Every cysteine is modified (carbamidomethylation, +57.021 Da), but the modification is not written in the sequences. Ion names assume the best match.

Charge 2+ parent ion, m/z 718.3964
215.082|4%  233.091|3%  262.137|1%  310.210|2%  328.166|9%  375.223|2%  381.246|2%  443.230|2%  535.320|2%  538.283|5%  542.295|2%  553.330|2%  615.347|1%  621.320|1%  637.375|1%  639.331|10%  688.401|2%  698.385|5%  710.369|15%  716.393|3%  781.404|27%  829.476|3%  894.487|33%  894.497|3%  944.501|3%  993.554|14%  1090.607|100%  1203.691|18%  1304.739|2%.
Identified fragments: y10+ 1090.607, y8+ 894.487, y7+ 781.404, y11+ 1203.691, y6+ 710.369, y9+ 993.554, y5+ 639.331, b3-H2O+ 328.166, y4+ 538.283, b2-H2O+ 215.082, b2+ 233.091, internal LPV 310.210, b5+ 542.295, b4+ 443.230, y3+ 375.223, internal PVIAAT 553.330, y12+ 1304.739, internal PVIA 381.246, y2+ 262.137, y5-H2O+ 621.320, b6-H2O+ 637.375
Candidate sequences:
1. MTLPVIAATYLDK 99%
Modified residues: none | Calculated mass: 1434.7792 Da | Error: -0.7 ppm | Intensity explained: 92% | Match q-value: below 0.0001 | Precursor neutral mass: 1434.778 Da | Stretches of unproven order: D12-K13

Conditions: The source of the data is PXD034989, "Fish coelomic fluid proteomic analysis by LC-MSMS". Protease: trypsin. The spectra were recorded on timsTOF Pro.